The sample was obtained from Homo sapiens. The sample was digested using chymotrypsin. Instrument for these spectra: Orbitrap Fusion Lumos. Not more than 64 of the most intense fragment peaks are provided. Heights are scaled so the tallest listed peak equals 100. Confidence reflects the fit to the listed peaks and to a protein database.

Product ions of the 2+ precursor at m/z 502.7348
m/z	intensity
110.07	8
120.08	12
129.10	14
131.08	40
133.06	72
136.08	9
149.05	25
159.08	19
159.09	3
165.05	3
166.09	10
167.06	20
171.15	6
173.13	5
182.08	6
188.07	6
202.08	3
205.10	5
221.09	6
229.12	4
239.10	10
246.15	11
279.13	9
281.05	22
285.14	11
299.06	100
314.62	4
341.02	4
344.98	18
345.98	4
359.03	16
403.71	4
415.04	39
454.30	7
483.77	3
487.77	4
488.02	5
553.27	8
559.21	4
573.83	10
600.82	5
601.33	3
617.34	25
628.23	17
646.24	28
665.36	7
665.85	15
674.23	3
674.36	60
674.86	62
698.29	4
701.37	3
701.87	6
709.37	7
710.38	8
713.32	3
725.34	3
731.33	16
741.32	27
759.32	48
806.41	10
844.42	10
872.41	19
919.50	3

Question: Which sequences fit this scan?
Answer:
  HFC(cam)GGSLIN [99%]

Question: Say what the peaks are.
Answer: 110.07 = H immonium | 120.08 = F immonium | 133.06 = y1 | 202.08 = int(GGS) | 229.12 = y2-NH3 | 246.15 = y2 | 285.14 = b2 | 314.62 = b6-H2O 2+ | 559.21 = b5 | 628.23 = b6-H2O | 646.24 = b6 | 731.33 = a7 | 741.32 = b7-H2O | 759.32 = b7 | 844.42 = a8 | 872.41 = b8

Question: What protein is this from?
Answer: Serine protease 1 (PRSS1, P07477), residues 46 to 54; number of other genes with the same peptide: 4.

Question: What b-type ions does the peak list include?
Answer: b2, b5, b6, b7 and b8.